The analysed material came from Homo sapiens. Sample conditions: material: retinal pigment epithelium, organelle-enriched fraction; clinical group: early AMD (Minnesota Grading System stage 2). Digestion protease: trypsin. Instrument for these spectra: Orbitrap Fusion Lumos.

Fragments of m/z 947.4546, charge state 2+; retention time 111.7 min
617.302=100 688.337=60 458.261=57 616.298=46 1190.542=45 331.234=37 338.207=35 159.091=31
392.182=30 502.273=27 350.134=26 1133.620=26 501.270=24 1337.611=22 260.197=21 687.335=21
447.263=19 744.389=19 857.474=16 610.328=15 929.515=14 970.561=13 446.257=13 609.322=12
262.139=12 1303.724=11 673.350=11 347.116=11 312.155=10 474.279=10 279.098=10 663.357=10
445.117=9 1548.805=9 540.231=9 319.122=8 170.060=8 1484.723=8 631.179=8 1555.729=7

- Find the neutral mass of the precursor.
  The calculation (m/z − 1.00728) × 2 returns 1892.895 Da.

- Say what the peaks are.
  159.091: immonium W, 262.139: y2, 312.155: int PVD, 319.122: a2, 347.116: b2, 447.263: int GIYL, 458.261: y4, 673.350: y6, 744.389: y7, 857.474: y8, 970.561: y9, 1133.620: y10, 1303.724: y12

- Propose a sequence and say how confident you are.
  WC[Carbamidomethyl]DEGIYLLASQPVDK
Confidence: confident, 99%
Other possibilities: nothing close

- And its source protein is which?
  Guanine nucleotide exchange factor DBS (MCF2L, O15068), residues 470 to 485.

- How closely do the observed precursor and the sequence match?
  That is an error of -1.7 ppm, since the calculated m/z is 947.4562.